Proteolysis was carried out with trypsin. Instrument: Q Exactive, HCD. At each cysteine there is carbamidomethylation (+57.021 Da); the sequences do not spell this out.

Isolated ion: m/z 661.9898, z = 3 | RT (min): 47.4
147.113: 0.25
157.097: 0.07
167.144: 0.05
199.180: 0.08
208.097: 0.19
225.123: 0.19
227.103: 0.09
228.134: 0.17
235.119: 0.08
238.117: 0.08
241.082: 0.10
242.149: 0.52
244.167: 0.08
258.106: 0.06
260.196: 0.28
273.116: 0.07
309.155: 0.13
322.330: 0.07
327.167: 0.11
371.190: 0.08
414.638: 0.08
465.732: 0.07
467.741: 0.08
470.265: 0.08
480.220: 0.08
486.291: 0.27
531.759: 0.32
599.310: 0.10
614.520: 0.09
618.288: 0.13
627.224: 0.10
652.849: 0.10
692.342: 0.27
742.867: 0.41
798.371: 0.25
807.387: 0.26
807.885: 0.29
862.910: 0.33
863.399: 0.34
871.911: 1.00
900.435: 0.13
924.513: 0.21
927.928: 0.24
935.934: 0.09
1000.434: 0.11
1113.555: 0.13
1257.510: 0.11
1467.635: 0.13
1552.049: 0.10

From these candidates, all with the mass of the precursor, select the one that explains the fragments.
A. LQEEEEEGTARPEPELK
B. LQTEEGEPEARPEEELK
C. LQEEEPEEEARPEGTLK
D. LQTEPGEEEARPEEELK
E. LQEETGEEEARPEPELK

E. Compare the matched b and y ions: 11 for A, 8 for B, 8 for C, 6 for D and 13 for E.

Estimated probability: 99%
Labelled peaks: {"147.113": "y1", "225.123": "b2-NH3", "227.103": "int. PE", "242.149": "b2", "260.196": "y2", "371.190": "b3", "470.265": "y8++", "486.291": "y4", "599.310": "y10++", "692.342": "y12++", "742.867": "y13++", "798.371": "b14++", "807.387": "y14++", "807.885": "y14++ isotope", "862.910": "y15-H2O++", "863.399": "y15-NH3++", "871.911": "y15++", "935.934": "y16++"}